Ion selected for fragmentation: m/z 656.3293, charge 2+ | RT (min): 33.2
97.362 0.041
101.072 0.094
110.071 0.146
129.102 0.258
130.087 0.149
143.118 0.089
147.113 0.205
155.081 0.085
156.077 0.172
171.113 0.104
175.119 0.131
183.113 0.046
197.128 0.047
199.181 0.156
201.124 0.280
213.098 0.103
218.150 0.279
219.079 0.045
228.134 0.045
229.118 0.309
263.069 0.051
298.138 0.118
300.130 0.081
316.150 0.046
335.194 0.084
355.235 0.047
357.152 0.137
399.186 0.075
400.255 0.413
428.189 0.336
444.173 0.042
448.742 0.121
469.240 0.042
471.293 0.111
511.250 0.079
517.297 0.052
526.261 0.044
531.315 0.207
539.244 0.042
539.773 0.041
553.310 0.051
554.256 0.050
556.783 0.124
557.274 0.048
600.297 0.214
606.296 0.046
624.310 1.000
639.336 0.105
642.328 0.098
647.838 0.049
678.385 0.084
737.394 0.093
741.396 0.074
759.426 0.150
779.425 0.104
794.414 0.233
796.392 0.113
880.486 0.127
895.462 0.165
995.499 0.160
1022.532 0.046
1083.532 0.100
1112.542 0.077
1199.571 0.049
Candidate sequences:
1. IDSTTGLPVAGSGH (prob. 99%)
PTMs: none
Elemental formula: C55H90N16O21
Monoisotopic mass: 1310.6466 Da
Bond coverage: 11 of 13
Source protein: Phospho-2-dehydro-3-deoxyheptonate aldolase (Pden_3934, A1B906)
Position in protein: 269-282
Taxon: Paracoccus denitrificans
Cleavage: one end was not made by the enzyme
Stretches of unproven order: I1-D2, P8-V9
Interpreted peaks:
110.071 H immonium
143.118 GL-CO internal
156.077 y1
171.113 GL internal
197.128 PV internal
201.124 a2
213.098 y2
228.134 VAG internal
229.118 b2
298.138 b3-H2O
300.130 y3
316.150 b3
357.152 y4
399.186 b4-H2O
428.189 y5
469.240 PVAGSG internal
606.296 y7-H2O
624.310 y7
737.394 y8
794.414 y9
895.462 y10
1083.532 y12

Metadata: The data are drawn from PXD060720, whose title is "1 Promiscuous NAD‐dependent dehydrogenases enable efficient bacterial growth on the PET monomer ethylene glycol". Organism: Paracoccus denitrificans SD1. Sample conditions: material: cells. Protease for the digest: trypsin. For these measurements the instrument was Orbitrap Exploris 480 and fragmentation was done by HCD.